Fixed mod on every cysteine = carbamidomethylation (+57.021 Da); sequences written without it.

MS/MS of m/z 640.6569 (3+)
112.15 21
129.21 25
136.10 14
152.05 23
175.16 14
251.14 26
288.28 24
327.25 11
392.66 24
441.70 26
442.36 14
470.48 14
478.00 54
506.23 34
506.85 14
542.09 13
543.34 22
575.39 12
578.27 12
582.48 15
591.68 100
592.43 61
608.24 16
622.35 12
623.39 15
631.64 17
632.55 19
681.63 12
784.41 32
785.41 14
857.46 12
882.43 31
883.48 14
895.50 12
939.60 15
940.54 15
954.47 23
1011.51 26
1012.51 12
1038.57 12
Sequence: KHVLFGTVGVPEHT[Phospho]YR
Match probability: 98%
Close rivals: none close
Elemental formula: C85H131N24O25P | Calculated monoisotopic mass: 1918.9455 Da | Source protein: Thy-1 membrane glycoprotein (THY1, P04216) | Protein's organism: Homo sapiens | Precursor neutral mass: 1918.949 Da | Stretches of unproven order: K1-G9, P11-Y15
Fragment ions: y6-H3PO4 = 784.41; y6 = 882.43; b8++ or y6++ = 441.70; b7++ or y6-H3PO4++ = 392.66; parent-H3PO4+++ = 608.24; b9 = 939.60; b9++ = 470.48; y1 = 175.16; immonium Y = 136.10; y8 or b10 = 1038.57

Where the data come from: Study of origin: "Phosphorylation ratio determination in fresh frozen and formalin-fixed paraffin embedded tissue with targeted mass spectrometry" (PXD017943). The sample derives from Homo sapiens. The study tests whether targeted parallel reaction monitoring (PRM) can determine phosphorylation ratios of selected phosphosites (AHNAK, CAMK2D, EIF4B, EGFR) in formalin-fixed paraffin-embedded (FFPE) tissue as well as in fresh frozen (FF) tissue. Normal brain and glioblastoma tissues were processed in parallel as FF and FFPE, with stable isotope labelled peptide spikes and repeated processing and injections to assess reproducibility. Sample conditions: material: fresh frozen brain tissue; clinical group: normal brain. The data come from Orbitrap Fusion Lumos. Expect fragment mass errors of up to 0.5 m/z.